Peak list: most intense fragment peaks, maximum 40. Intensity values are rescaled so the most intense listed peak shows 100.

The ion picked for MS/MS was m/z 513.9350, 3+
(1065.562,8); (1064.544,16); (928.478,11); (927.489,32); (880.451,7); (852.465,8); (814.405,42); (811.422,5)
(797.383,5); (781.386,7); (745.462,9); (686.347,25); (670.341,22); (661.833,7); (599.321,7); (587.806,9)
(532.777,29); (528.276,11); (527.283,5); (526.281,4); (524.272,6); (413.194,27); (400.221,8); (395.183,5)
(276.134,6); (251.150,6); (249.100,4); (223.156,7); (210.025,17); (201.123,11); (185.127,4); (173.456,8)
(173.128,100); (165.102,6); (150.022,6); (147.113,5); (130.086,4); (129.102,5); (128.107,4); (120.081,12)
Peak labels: 120.08 = imm F; 173.13 = a2; 185.13 = y1; 201.12 = b2; 223.16 = internal HI-CO; 251.15 = internal HI; 276.13 = internal FQ; 400.22 = y3; 413.19 = internal FQH; 526.28 = internal IFQH; 528.28 = y4; 532.78 = y9^2; 587.81 = y10-H2O^2; 661.83 = y11-NH3^2; 670.34 = y11^2; 686.35 = y6; 797.38 = y7-NH3; 814.41 = y7; 927.49 = y8; 1064.54 = y9
Peptide matches:
1) SIFQHIQSAQSQR[+10.0083] 99%
Modified residues: a heavy SILAC label on R13
Theoretical neutral mass: 1538.7829 Da
Error: +0.2 ppm
Intensity explained: 74%
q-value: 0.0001
Taxon: Homo sapiens
Precursor neutral mass: 1538.783 Da

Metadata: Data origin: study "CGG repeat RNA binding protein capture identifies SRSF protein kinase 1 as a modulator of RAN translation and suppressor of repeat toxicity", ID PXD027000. Derived from Homo sapiens. Triplex SILAC HEK293T, PP7-tagged RNA baits captured with PCP-3xFLAG on M2 FLAG beads; on-bead DTT reduction and trypsin digestion; 50 cm PepMap C18 nano-LC, 180 min gradient; Orbitrap Fusion. Conditions of this sample: strain: HEK293T; material: cells; extract: FLAG pull-down of PP7-tagged RNA. The proteins were cleaved with trypsin. Mass spectrometer: Orbitrap Fusion. Fragmentation method: HCD.